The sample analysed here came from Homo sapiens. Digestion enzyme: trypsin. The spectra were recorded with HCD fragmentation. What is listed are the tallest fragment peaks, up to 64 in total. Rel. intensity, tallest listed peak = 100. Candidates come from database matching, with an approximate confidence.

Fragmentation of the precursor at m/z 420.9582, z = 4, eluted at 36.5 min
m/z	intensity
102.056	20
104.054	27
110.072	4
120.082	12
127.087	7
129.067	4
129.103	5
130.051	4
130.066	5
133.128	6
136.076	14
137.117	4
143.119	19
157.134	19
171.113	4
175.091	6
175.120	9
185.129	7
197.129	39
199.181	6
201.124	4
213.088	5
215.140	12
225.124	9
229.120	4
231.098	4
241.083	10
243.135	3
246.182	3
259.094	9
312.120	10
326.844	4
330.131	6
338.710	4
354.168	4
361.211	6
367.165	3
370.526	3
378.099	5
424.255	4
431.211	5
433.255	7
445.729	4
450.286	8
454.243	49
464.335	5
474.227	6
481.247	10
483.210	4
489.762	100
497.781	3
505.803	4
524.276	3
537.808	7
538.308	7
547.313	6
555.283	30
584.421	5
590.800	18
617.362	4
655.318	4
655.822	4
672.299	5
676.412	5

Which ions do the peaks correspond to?
a1 102.056, imm(M) 104.054, imm(F) 120.082, int. AG 129.067, y1 175.120, a2 215.140, b2-18 225.124, int. EE-28 231.098, int. EE-18 241.083, b2 243.135, int. EE 259.094, int. EEA-18 312.120, y8^3 326.844, int. EEA 330.131, b3-18 354.168, y5^2 361.211, y9^3 370.526, y3-17 433.255, y7-17^2 445.729, y3 450.286, y7^2 454.243, y8-17^2 481.247, b4-18 483.210, y8^2 489.762, y9^2 555.283, y10^2 590.800, y11^2 655.318, y11^2 isotope 655.822

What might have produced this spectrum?
* ELEEAMAGERDKFR, confident, 99%

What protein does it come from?
Lamin-B2 (LMNB2, Q03252), residues 337 to 350.

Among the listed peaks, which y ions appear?
y1, y3, y5, y7, y8, y9, y10 and y11.

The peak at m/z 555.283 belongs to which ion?
The peak at m/z 555.283 is y9^2: the last 9 residues (MAGERDKFR), charge 2+.